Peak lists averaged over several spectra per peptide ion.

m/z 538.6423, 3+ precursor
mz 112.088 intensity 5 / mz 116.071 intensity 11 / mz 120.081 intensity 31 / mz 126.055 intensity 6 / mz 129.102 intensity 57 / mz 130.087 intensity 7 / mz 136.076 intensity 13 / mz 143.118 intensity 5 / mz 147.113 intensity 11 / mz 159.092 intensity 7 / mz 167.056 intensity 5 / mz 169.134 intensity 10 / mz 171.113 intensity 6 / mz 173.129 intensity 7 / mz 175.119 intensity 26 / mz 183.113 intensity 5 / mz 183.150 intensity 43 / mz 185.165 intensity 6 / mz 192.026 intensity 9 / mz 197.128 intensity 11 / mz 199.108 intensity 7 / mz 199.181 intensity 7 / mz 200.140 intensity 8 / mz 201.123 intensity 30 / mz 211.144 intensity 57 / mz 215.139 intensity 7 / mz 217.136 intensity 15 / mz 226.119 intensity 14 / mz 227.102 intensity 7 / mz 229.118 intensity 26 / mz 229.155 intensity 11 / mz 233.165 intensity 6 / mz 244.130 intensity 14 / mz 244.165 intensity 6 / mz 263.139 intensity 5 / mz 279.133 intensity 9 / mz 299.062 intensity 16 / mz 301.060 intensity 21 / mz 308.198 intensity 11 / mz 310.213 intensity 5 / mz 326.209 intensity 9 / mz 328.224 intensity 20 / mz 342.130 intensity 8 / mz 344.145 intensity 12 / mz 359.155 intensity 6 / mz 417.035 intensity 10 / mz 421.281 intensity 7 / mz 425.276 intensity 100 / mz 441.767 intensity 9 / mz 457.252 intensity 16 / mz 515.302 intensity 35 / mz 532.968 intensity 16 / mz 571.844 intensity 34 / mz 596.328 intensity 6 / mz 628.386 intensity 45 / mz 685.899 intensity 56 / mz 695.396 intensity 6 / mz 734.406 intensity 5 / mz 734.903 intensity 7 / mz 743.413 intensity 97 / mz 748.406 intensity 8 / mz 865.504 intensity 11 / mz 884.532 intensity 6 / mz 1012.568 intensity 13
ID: KDDLIFGLVRPANR
ID confidence: 99%
Competing matches: none
Modifications: none
Formula: C72H120N22O20
Calculated monoisotopic mass: 1612.9049 Da
Explained intensity: 49%
Ion assignments: {"112.088": "imm(R-NH3)", "120.081": "imm(F)", "143.118": "int. GL-CO", "171.113": "int. GL", "175.119": "y1", "201.123": "int. DL-CO", "226.119": "b2-H2O", "227.102": "b2-NH3", "229.118": "int. DL", "244.130": "b2", "342.130": "b3-NH3", "344.145": "int. DDL", "359.155": "b3", "441.767": "y8++", "457.252": "y4", "515.302": "y9++", "532.968": "precursor-NH3+++", "571.844": "y10++", "596.328": "y5-NH3", "628.386": "y11++", "685.899": "y12++", "695.396": "y6-NH3", "734.406": "y13-H2O++", "734.903": "y13-NH3++", "743.413": "y13++", "865.504": "y8-NH3", "1012.568": "y9-NH3"}

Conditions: organism=Escherichia coli. Peptide fragmentation: HCD.